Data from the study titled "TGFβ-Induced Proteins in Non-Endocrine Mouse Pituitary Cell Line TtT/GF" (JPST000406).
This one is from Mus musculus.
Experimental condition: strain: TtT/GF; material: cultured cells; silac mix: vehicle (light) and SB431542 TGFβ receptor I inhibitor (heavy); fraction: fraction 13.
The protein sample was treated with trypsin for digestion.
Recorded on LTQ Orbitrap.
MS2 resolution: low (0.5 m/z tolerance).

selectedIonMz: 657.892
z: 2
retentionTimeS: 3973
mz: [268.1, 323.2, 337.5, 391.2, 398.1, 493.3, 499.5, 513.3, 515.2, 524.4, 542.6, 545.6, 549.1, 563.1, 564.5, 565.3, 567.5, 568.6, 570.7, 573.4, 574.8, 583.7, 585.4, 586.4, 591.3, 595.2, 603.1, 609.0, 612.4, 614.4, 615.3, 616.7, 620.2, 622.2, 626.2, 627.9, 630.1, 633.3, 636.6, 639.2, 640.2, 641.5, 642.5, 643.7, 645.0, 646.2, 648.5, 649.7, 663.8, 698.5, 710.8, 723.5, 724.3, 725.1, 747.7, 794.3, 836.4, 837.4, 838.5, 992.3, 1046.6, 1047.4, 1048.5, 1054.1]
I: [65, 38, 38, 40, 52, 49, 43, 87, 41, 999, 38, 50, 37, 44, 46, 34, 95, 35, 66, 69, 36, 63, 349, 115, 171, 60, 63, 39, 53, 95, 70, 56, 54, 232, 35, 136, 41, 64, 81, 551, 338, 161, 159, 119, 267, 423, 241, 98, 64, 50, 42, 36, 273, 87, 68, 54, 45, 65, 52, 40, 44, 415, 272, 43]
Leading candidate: GPLPLLGQSEAVK[Label:13C(6)] - outside chance, 35%
Precursor neutral mass: 1313.769 Da
Ion assignments:
| m/z | ion |
|---|---|
| 323.2 | y3 |
| 724.3 | y7 |
| 837.4 | y8 |
| 1047.4 | y10 |
| 524.4 | y10(2+) |
| 268.1 | b3 |
| 591.3 | b6 |
| 573.4 | b6-H2O |
| 1046.6 | b11-NH3 |
| 1048.5 | y10 iso1 |